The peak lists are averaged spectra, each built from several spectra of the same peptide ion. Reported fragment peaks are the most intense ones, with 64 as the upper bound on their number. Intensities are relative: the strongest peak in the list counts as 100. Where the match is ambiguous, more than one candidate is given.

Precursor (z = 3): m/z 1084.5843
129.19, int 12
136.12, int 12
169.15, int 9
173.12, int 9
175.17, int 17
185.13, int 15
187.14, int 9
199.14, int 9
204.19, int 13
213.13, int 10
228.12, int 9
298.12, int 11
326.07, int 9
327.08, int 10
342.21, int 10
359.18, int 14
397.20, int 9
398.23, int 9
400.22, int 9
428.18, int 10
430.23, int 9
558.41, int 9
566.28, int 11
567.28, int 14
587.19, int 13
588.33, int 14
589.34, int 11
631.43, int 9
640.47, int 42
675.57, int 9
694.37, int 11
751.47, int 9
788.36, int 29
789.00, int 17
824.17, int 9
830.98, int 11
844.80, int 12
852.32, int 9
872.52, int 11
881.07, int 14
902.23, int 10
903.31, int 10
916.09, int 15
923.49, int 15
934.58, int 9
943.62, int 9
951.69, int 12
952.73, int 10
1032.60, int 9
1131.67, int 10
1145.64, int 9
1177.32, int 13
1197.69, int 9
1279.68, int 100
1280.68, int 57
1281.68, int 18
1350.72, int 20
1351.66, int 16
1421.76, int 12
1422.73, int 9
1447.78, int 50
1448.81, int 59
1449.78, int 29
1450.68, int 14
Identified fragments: y1 +R (175.17), y3 +AL (359.18), y4 +A (430.23), y5 +H (567.28), y7 +AL (751.47), y9 +AT (923.49), y13 (1279.68), y13 2+ (640.47), y14 +A (1350.72), y15 +A (1421.76), b5 (566.28), b6 +K (694.37), b10 (1032.60), b11 +I (1145.64), b15 2+ (788.36), b16 2+ +L (844.80), b18 2+ +AA (916.09), b19 2+ +A (951.69), y3-NH3 (342.21), b3-H2O (298.12), a2 (187.14), y13 M+1 (1280.68), y14 M+1 (1351.66), y15 M+1 (1422.73)
Top candidate: [Acetyl]-ATTLHKPLGAITVDDLAAAAPGSDATALHAALR
How sure: 0.95
Other contenders: ATTLHK[Acetyl]PLGAITVDDLAAAAPGSDATALHAALR (0.05)
The site of the modification is ambiguous.
Modified residues: acetylation on the N-terminus | Molecular formula: C142H235N41O46 | Explained intensity: 47%

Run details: The biological source of the sample is Zea mays. Method used for fragmentation: HCD. Fragments were measured at unit resolution, so match them within 0.5 m/z.